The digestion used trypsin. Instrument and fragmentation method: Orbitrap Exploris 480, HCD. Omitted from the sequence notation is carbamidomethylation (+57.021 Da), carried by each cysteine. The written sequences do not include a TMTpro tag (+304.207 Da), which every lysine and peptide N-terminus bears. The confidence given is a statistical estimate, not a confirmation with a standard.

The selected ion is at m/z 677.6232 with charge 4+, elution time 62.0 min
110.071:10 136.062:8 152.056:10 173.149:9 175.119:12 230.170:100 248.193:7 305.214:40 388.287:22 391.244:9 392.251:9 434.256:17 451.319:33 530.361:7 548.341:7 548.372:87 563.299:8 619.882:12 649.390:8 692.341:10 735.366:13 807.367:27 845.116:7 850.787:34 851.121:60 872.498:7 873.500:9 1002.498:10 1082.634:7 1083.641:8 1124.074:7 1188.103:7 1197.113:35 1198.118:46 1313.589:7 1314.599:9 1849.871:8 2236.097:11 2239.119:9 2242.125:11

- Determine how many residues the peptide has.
  The peptide has 12 residues.

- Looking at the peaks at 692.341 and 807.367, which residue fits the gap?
  With a residue mass of 115.027, aspartate (D) matches the gap of 115.026.

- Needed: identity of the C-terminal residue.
  Lysine [K].

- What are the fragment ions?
  305.214: whole tag
434.256: b1
451.319: y1
530.361: y2-H2O
548.372: y2
563.299: b2
619.882: y5^2
692.341: b3
735.366: b7^2
807.367: b4

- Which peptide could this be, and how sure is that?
  EEEDKDDEEKPK [near certain]

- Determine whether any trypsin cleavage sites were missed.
  The chain stayed uncut after K5, which makes 1.

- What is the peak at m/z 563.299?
  m/z 563.299: b2, the first 2 residues (EE), charge 1+.

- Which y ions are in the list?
  y1, y2 and y5.